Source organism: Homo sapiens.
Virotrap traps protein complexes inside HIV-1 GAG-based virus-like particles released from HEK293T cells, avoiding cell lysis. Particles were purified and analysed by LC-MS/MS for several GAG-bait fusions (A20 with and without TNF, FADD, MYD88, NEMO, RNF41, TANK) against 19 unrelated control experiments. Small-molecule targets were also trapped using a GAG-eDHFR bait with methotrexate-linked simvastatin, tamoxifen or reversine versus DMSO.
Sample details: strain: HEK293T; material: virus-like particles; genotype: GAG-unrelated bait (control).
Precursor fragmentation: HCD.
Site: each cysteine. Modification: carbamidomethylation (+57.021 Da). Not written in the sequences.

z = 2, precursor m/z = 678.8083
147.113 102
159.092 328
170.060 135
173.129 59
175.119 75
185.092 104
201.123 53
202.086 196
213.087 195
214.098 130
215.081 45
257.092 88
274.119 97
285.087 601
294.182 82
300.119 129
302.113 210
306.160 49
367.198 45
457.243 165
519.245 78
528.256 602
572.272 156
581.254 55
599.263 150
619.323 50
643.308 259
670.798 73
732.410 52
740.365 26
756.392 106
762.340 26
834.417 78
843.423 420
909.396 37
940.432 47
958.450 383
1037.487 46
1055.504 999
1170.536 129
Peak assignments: 147.113 (y(1)), 294.182 (y(2)), 457.243 (y(3)), 572.272 (y(4)), 643.308 (y(5)), 756.392 (y(6)), 843.423 (y(7)), 958.450 (y(8)), 1055.504 (y(9)), 528.256 (y(9)²⁺), 1170.536 (y(10)), 302.113 (b(2)), 940.432 (y(8)-H2O), 1037.487 (y(9)-H2O), 519.245 (y(9)-H2O²⁺), 274.119 (a(2)), 173.129 (int. SL-CO), 185.092 (int. DP-CO), 201.123 (int. SL), 213.087 (int. DP), 300.119 (int. PDS), 599.263 (int. PDSLAD), 159.092 (immonium W)
Leading candidate: WDPDSLADYFK
P(correct): 99%
Modified residues: none | Chemical formula: C64H85N13O20 | Theoretical neutral mass: 1355.6034 Da | Precursor error: -1.0 ppm | Cleavages seen: 10 of 10 | Protein match: Lymphocyte cytosolic protein 2 (LCP2, Q13094) | Order taken from the database: none